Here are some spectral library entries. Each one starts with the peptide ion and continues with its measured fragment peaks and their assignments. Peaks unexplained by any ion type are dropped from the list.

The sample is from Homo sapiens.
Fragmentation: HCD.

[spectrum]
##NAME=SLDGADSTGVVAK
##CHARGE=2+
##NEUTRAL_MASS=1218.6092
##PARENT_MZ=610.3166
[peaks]
147.114;7 y1
173.130;100 a2
201.125;31 b2
218.151;9 y2
316.153;10 b3
317.220;11 y3
359.122;5 int DGAD
426.201;4 b5-H2O
473.313;5 y5
574.359;4 y6
661.395;16 y7
776.420;26 y8
847.456;8 y9
904.481;26 y10
1019.508;60 y11
Conf.: 99%